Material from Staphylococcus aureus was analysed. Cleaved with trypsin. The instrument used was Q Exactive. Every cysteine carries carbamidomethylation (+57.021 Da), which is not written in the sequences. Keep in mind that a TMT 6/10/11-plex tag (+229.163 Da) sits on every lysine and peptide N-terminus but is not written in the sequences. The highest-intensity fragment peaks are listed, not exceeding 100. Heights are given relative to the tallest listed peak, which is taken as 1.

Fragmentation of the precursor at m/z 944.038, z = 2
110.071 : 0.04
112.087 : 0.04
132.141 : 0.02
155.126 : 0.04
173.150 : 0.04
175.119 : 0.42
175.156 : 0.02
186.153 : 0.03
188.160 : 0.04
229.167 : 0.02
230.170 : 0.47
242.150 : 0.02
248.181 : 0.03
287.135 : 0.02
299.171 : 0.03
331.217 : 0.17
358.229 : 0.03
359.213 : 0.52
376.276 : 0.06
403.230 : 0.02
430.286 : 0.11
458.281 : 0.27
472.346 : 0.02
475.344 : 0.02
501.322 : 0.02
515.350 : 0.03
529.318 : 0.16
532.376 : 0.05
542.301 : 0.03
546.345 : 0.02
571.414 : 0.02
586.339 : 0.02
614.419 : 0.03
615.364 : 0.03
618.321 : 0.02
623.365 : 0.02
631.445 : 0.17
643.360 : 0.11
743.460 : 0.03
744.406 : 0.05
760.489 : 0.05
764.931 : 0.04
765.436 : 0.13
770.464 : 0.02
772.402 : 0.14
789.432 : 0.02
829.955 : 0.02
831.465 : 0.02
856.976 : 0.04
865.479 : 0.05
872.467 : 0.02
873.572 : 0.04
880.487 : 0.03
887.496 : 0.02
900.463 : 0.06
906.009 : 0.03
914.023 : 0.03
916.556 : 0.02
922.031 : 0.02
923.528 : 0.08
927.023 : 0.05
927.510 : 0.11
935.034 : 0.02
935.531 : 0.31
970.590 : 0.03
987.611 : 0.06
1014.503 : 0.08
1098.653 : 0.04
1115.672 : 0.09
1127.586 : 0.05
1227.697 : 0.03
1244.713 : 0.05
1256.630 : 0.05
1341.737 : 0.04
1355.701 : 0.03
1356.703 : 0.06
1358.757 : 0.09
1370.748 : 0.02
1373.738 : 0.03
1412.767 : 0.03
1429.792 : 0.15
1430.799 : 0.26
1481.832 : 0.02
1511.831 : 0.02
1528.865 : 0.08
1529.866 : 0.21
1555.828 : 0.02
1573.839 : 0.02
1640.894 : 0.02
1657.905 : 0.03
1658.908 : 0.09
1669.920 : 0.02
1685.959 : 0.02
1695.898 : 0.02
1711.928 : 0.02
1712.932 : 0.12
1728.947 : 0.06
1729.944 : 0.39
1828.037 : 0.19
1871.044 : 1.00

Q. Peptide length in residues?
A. The peptide is 12 residues long.

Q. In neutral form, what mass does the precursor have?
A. The calculation (m/z − 1.00728) × 2 returns 1886.061 Da.

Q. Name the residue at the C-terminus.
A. R, arginine.

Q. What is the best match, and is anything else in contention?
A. EVANEQNIEVKR
Match probability: 99%
Lower-ranked matches: none close

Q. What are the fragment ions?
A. immonium R-NH3 112.09 | y1 175.12 | intact tag 230.17 | a1 331.22 | b1 359.21 | a2 430.29 | b2 458.28 | a3 501.32 | y2-NH3 515.35 | b3 529.32 | y2 532.38 | y3-NH3 614.42 | a4 615.36 | y3 631.45 | b4 643.36 | y4-NH3 743.46 | a5 744.41 | y4 760.49 | y11 2+ 764.93 | b5 772.40 | b11 2+ 856.98 | a6 872.47 | y5 873.57 | b6 900.46 | p-H2O 2+ 935.03 | p-NH3 2+ 935.53 | y6-NH3 970.59 | y6 987.61 | b7 1014.50 | y7-NH3 1098.65 | y7 1115.67 | b8 1127.59 | y8-NH3 1227.70 | y8 1244.71 | b9 1256.63 | y9-NH3 1341.74 | b10 1355.70 | y9 1358.76 | y10-NH3 1412.77 | y10 1429.79 | y11-NH3 1511.83 | y11 1528.87

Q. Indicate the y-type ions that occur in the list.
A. y1, y2, y3, y4, y5, y6, y7, y8, y9, y10 and y11.

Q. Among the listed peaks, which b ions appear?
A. b1, b2, b3, b4, b5, b6, b7, b8, b9, b10 and b11.